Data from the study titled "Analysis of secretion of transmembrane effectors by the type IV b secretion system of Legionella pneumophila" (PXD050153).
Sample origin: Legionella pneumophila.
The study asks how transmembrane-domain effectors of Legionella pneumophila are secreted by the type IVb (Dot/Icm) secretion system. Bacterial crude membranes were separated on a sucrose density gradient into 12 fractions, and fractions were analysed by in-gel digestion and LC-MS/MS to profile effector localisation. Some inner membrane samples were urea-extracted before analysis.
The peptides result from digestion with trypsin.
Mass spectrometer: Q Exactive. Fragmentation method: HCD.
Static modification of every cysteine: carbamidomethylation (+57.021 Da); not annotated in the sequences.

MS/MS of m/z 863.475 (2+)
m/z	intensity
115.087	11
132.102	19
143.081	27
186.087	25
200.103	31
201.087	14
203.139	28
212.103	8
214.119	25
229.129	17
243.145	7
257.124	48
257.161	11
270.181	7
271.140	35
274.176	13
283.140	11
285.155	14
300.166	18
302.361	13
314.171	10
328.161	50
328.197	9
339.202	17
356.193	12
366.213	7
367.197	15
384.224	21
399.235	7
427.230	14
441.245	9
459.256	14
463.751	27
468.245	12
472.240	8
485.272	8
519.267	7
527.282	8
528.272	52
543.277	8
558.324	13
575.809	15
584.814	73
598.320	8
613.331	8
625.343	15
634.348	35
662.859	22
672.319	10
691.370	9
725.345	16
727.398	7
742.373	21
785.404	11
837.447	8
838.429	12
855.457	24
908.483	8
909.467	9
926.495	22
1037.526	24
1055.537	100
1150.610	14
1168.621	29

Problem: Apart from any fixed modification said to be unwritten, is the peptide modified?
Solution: No reportable modification.

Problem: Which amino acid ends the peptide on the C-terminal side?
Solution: Leucine or isoleucine, L/I.

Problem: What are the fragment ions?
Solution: 115.087: int(AA-CO); 132.102: y1; 143.081: int(AA); 186.087: int(GGA); 200.103: b2; 201.087: int(AE); 203.139: y2; 214.119: int(VGG); 243.145: a3; 257.124: int(GGAA); 270.181: int(IVG); 271.140: b3; 274.176: y3; 285.155: int(VGGA); 314.171: int(ELA); 366.213: b4-H2O; 367.197: b4-NH3; 384.224: b4; 459.256: y6; 468.245: b5-NH3; 472.240: int(ITQE); 485.272: b5; 558.324: y7; 613.331: b6; 725.345: b7-NH3; 742.373: b7; 837.447: b8-H2O; 838.429: b8-NH3; 855.457: b8; 908.483: b9-H2O; 909.467: b9-NH3; 926.495: b9; 1037.526: b10-H2O; 1055.537: b10; 1150.610: b11-H2O; 1168.621: b11

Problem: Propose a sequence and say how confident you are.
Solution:
1. QAAITQELAEIVGGAAAL [0.99]

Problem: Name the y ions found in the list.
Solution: y1, y2, y3, y6 and y7.

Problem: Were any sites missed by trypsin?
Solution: None.